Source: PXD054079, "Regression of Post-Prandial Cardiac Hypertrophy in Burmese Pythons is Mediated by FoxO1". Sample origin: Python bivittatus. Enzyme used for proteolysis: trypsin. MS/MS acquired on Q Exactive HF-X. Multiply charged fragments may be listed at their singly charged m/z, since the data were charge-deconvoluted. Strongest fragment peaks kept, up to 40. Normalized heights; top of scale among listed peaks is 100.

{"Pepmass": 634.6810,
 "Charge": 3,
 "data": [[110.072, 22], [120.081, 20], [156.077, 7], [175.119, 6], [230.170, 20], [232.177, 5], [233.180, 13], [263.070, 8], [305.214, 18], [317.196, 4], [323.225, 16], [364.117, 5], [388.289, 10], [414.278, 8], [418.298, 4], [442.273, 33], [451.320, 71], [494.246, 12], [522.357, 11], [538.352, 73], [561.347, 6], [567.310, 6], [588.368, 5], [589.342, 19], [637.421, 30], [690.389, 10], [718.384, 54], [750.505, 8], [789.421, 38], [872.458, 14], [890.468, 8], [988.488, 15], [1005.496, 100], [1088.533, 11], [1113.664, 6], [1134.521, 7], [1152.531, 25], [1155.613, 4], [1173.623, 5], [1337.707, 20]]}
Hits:
  [+304.2071]-HFEATDM[+15.9949]LVSK[+304.2071] (high, 99%)
Molecular formula: C72[13C]14H138N16[15N]4O25S
Intensity explained: 79%
Backbone bonds with an ion: 10 of 10
Protein match: Eukaryotic translation initiation factor 5B (EIF5B, A0A9F5MWX5)
Residues: 1175-1185
Protein's organism: Python bivittatus
Precursor neutral mass: 1901.021 Da
Peak annotations:
110.072: imm H
120.081: imm F
263.070: DM[+15.9949] internal
305.214: whole tag
364.117: TDM[+15.9949] internal
414.278: a1
442.273: b1
451.320: y1
494.246: b6-H2O^2+
538.352: y2
561.347: a2
589.342: b2
637.421: y3
690.389: a3
718.384: b3
750.505: y4
789.421: b4
872.458: b5-H2O
890.468: b5
1005.496: b6
1088.533: b7-CH4SO
1134.521: b7-H2O
1152.531: b7